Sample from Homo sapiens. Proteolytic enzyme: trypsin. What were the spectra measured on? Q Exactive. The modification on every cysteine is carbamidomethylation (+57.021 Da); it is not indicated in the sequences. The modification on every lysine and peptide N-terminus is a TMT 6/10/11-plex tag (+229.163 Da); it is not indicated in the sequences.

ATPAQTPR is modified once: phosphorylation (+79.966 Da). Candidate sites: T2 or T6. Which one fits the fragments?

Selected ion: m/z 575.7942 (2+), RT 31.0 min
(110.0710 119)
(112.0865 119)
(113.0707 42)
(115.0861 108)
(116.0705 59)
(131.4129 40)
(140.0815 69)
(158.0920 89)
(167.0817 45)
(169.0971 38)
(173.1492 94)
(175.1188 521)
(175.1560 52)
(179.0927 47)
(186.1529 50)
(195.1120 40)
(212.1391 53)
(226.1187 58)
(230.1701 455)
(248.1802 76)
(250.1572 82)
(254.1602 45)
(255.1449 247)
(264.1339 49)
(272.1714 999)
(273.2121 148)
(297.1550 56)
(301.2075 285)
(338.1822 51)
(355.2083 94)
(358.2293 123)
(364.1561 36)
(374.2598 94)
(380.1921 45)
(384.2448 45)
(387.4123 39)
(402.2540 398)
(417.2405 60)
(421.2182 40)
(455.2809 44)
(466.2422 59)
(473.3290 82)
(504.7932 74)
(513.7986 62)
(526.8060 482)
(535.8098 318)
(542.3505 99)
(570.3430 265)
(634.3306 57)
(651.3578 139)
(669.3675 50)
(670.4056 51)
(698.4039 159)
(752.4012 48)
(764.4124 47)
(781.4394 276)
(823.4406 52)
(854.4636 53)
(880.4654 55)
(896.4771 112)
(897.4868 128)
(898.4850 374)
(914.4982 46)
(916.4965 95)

Site = T6; peptide = ATPAQT(+79.97)PR. With the modification on T6 there is a fit to b2 at 402.2540, b4 at 570.3430 and b5 at 698.4039; with it on T2 there is not.

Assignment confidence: 99%
Assigned peaks: imm R-NH3 (112.09) | y1-NH3 (158.09) | internal PA (169.10) | y1 (175.12) | whole tag (230.17) | y2-H2O (254.16) | y2-NH3 (255.14) | y2 (272.17) | a1 (273.21) | internal PAQ (297.16) | b1 (301.21) | y3-H3PO4 (355.21) | a2 (374.26) | b2-H2O (384.24) | b2 (402.25) | parent-H3PO4^2 (526.81) | a4 (542.35) | b4 (570.34) | y6-H3PO4 (651.36) | a5 (670.41) | b5 (698.40) | y7-H3PO4 (752.40) | b6-H3PO4 (781.44)